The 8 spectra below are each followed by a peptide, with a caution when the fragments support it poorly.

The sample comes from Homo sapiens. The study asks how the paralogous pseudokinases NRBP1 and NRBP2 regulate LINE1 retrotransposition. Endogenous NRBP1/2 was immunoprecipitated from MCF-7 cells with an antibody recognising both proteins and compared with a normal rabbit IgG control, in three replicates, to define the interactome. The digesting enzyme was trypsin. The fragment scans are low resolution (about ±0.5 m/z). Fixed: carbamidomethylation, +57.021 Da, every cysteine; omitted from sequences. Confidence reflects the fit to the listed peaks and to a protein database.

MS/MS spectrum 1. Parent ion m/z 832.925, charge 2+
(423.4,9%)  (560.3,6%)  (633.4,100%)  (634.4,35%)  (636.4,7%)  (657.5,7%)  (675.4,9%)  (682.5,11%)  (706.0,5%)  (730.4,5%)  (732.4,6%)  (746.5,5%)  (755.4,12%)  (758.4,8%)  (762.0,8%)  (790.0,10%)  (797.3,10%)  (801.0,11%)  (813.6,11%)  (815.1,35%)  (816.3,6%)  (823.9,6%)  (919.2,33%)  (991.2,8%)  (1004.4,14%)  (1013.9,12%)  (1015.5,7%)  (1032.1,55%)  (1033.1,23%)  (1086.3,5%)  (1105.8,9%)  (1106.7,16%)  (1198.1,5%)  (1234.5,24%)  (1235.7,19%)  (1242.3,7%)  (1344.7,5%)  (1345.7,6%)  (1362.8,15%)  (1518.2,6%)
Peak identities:
y3	423.4
b4	560.3
y5	633.4
y5 13C	634.4
b5-H2O	657.5
b5	675.4
y6	746.5
y12^2	755.4
parent-H2O^2	823.9
b7	919.2
a8	1004.4
b8-NH3	1015.5
y9	1105.8
y10	1234.5
y10 13C	1235.7
y11-H2O	1344.7
y11-NH3	1345.7
y11	1362.8
Hits:
1. [Acetyl]-LFQEDDEIPLYLK - high, 90%

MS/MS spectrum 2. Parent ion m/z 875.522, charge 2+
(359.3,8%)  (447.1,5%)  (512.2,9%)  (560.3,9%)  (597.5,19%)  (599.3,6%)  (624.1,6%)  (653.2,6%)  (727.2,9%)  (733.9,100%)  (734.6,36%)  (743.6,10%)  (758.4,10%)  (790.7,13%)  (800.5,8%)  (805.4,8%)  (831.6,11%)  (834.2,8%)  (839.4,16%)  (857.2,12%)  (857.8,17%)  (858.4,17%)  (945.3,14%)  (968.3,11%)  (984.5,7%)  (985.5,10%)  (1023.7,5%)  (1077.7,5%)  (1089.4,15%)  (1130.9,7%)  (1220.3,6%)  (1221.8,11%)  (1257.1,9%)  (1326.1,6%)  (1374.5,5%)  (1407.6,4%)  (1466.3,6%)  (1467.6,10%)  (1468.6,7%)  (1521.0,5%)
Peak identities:
y3-NH3	359.3
y4	447.1
y5	560.3
b6	653.2
y13^2	733.9
y14^2	790.7
y9	984.5
b10	1077.7
Hits:
1. GLLPEE[Methyl]LTPLILATQK - low, 45%
2. GLLPE[Methyl]ELTPLILATQK - low, 45%
Positional isomers that this scan does not fully resolve.

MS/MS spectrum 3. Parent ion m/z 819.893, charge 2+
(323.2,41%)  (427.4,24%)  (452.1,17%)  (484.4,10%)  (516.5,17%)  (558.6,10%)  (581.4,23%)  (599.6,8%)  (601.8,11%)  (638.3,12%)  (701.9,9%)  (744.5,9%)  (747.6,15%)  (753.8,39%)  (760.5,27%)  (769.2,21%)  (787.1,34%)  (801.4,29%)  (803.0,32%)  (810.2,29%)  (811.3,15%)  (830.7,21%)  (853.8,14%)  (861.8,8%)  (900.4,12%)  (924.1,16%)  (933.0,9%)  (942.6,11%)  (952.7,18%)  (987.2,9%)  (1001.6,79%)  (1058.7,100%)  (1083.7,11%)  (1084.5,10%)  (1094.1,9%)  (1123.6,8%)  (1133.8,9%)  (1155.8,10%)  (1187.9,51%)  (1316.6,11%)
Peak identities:
b4	323.2
b5	452.1
y4	516.5
b6	581.4
b7	638.3
y6	760.5
y9	1001.6
y10	1058.7
b12	1123.6
y11	1187.9
y12	1316.6
Hits:
1. [Delta:H(2)C(2)]-AGPAEEGPSGPM[Oxidation]EVLR - very low, 25%
2. [Delta:H(2)C(2)]-AGPAEEGP[Oxidation]SGPMEVLR - very low, 15%
3. none of these - low, 60%
Positional isomers that this scan does not fully resolve.

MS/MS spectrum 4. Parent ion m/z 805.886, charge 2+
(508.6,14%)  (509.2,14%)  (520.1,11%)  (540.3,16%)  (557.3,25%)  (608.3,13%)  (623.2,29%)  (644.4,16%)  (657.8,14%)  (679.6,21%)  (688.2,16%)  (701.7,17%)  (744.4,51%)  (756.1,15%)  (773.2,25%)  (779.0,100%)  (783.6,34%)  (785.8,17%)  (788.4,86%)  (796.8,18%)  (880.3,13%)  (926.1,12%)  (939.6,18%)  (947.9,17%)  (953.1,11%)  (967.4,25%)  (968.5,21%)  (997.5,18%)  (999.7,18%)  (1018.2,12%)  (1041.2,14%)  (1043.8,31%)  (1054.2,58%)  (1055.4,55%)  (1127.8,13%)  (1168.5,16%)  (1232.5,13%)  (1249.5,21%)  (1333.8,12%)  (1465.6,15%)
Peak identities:
y4	509.2
b5-NH3	540.3
b5	557.3
y5	623.2
b6	644.4
parent-H2O^2	796.8
y7	880.3
y8	967.4
y9	1054.2
b11-NH3	1232.5
b11	1249.5
Hits:
1. SDQLLSSNE[Methyl]NFTNK - low, 40%
2. none of these - low, 60%

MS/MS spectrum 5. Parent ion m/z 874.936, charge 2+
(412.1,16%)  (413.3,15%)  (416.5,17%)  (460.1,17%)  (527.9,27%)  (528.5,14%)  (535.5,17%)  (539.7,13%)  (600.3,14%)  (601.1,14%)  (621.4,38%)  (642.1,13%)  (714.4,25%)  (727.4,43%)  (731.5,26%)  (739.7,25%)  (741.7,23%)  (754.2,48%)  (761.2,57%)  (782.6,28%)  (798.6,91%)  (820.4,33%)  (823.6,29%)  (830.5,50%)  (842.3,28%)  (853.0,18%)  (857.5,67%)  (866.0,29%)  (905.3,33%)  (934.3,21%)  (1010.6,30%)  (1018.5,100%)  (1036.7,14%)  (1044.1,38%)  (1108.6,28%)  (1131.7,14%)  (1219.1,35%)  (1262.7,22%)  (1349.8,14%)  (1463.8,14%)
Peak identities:
b5-H2O	600.3
b6-NH3	714.4
y5	727.4
b6	731.5
y6	798.6
parent-H2O^2	866.0
b8-NH3	934.3
y8	1018.5
y9	1131.7
y10	1349.8
y11	1463.8
Hits:
1. DAVNW[Dioxidation]LGYAYLYIR - low, 40%
2. none of these - low, 60%

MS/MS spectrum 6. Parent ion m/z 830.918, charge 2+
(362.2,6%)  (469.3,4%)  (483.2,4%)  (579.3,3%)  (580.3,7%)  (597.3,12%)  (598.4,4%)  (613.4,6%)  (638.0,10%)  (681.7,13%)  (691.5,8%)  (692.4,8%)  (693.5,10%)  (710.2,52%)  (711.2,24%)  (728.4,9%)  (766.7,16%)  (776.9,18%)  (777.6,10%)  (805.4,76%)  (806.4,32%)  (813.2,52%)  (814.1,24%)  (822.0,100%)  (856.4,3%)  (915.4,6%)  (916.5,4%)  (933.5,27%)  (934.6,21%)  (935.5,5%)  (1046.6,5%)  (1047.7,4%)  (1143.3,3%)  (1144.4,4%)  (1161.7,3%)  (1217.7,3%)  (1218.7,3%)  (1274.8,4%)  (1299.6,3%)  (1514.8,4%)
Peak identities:
y3	362.2
b6-H2O	483.2
b7-H2O	597.3
y11^2	638.0
y12^2	681.7
y13^2 or b8-H2O	710.2
b8	728.4
y14^2	766.7
y6	805.4
y6 13C	806.4
parent-H2O^2	822.0
b9	856.4
y7-H2O	915.4
y7	933.5
y7 13C	934.6
y8	1046.6
y8 13C	1047.7
y10	1217.7
b12	1299.6
Hits:
1. ELGSGGNIKPW[Dioxidation]QSQK - high, 85%
2. none of these - very low, 15%

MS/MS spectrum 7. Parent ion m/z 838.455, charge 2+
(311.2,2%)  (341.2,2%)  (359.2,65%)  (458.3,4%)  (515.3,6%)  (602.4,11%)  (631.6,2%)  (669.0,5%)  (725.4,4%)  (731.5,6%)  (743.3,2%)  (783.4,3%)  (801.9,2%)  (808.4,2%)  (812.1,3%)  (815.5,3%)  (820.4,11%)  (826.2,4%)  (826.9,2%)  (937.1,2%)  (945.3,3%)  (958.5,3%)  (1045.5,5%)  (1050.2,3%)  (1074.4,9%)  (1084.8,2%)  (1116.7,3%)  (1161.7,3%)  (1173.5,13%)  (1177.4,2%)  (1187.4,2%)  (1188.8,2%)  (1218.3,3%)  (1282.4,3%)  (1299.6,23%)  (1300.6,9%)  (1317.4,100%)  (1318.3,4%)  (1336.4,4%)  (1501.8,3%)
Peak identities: no assignments
Hits: unassigned

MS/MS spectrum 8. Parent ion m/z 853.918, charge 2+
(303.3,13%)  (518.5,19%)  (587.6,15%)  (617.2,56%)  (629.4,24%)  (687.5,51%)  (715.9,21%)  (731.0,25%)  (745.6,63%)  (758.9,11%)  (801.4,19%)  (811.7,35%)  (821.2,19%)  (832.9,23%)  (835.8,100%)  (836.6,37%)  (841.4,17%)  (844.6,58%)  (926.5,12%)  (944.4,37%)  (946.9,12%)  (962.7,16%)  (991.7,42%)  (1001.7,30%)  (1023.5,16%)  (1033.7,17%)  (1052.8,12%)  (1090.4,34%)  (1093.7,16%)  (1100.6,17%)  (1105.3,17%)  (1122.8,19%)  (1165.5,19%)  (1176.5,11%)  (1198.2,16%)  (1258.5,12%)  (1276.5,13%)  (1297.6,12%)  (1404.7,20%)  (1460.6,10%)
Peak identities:
y2	303.3
y4 or b6	617.2
y11^2	687.5
y12^2	731.0
y5	745.6
b9-H2O	944.4
y7	991.7
y8 or b10	1090.4
b11-H2O or y10-H2O	1258.5
b11 or y10	1276.5
b12	1404.7
y12	1460.6
Hits:
1. [Acetyl]-GFSPADVFVQWQQR - high, 85%
2. none of these - very low, 15%